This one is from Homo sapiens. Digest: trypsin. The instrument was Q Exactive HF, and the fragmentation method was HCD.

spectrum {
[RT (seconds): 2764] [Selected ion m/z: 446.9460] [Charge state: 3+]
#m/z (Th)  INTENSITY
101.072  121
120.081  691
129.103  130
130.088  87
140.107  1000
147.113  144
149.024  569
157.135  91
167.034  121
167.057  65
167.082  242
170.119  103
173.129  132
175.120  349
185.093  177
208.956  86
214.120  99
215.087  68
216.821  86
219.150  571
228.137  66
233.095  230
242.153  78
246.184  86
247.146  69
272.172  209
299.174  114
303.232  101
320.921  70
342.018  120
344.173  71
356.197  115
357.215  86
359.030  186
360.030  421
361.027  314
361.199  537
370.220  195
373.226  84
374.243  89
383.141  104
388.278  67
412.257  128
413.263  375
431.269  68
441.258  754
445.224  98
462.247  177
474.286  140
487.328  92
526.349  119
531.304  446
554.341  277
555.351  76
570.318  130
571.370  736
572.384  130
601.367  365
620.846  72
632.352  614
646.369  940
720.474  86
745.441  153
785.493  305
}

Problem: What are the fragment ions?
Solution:
mz,ion
147.11,y1 +K
246.18,y2 +V
374.24,y3 +Q
487.33,y4 +L
601.37,y5 +N
785.49,y6 +K(+56.03)
370.22,b3 +RVN
441.26,b4 +A
554.34,b5 +L
129.10,y1-H2O
130.09,y1-NH3
357.22,y3-NH3
474.29,b8-H2O 2+
413.26,a4
526.35,a5
101.07,Q immonium

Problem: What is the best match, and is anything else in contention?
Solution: RVNALK(+56.03)NLQVK
How sure: fairly confident, 90%
Lower-ranked matches: none in contention

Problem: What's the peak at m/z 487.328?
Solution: m/z 487.328 is labelled y4, which refers to the last 4 residues (LQVK), charge 1+.

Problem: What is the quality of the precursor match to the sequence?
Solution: m/z calculated: 446.9454. Resulting error: +1.4 ppm.

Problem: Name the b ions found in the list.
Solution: b3, b4 and b5.

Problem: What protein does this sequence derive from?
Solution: Nucleosome assembly protein 1-like 1 (NAP1L1, P55209), residues 77 to 87.